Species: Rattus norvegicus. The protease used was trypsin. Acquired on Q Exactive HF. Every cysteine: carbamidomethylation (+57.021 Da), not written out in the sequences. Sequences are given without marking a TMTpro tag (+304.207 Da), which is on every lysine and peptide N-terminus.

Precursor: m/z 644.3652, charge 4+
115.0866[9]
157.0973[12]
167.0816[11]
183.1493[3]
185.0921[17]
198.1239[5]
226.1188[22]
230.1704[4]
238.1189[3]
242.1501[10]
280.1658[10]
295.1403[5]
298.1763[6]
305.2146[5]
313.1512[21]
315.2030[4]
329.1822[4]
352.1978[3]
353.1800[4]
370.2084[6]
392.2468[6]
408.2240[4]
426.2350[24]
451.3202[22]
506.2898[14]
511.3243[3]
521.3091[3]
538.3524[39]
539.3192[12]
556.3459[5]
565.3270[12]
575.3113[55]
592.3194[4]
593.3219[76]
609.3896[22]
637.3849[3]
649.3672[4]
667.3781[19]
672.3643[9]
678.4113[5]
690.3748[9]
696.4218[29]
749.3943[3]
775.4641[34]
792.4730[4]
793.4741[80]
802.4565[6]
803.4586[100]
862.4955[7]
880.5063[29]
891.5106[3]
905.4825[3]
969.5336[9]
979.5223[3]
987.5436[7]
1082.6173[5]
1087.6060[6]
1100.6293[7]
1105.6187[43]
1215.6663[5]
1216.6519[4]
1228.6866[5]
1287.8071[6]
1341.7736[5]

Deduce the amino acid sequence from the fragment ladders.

Taking the precursor at m/z 644.3652 with its charge of 4+, we get a neutral mass of 2573.432 Da.

Series: y; read from: C-terminus; start: water plus a proton (19.018):
y1 451.3202: +432.3024 = K(+304.21)
y2 538.3524: +87.0322 = S
y3 609.3896: +71.0372 = A
y4 696.4218: +87.0322 = S
y5 793.4741: +97.0523 = P
y6 880.5063: +87.0322 = S
y8 1105.6187: +225.1124 = a gap that could be P + Q
Mass difference, last y ion to MH+: 1468.82 = a gap, not read here

b series, read from the N-terminus, beginning at a proton (1.007):
b1 392.2468: +391.2395 = S with the terminal +304.21
b2 506.2898: +114.0430 = N
b3 593.3219: +87.0321 = S
b4 690.3748: +97.0529 = P
b5 803.4586: +113.0838 = L/I
b7 987.5436: +184.0850 = a gap that could be P + S
b8 1100.6293: +113.0857 = L/I
b9 1228.6866: +128.0573 = Q
b10 1341.7736: +113.0870 = L/I

b 1341.7736 plus y 1105.6187 differs from the neutral mass plus two protons by 128.05 = Q

Result: SNSPL(184.0850 Da)LQLQ(225.1124 Da)SPSASK, incomplete where a mass is shown. L = Leu or Ile.

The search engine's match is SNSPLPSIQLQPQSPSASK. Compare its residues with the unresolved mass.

PS accounts for the 184.0850 gap (calc. 184.085).
PQ accounts for the 225.1124 gap (calc. 225.111).
Peptide mass: 2573.431 Da (calculated).

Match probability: 0.99
Interpreted peaks: 157.10 -> internal SP-CO, 167.08 -> internal SP-H2O, 185.09 -> internal SP, 198.12 -> internal QP-CO, 226.12 -> internal QP, 242.15 -> internal IQ, 280.17 -> internal SPL-H2O, 295.14 -> internal PQS-H2O, 298.18 -> internal SPL, 305.21 -> whole tag, 313.15 -> internal PQS, 329.18 -> internal SIQ, 370.21 -> internal QLQ, 392.25 -> b1, 426.24 -> internal PSIQ, 451.32 -> y1, 506.29 -> b2, 538.35 -> y2, 539.32 -> internal PSIQL, 565.33 -> a3, 575.31 -> b3-H2O, 593.32 -> b3, 609.39 -> y3, 667.38 -> internal PSIQLQ, 672.36 -> b4-H2O, 678.41 -> y4-H2O, 690.37 -> b4, 696.42 -> y4, 775.46 -> y5-H2O, 793.47 -> y5, 803.46 -> b5, 862.50 -> y6-H2O, 880.51 -> y6, 969.53 -> b7-H2O, 987.54 -> b7, 1082.62 -> b8-H2O, 1087.61 -> y8-H2O, 1100.63 -> b8, 1105.62 -> y8, 1215.67 -> y9-H2O, 1216.65 -> y9-NH3, 1228.69 -> b9, 1341.77 -> b10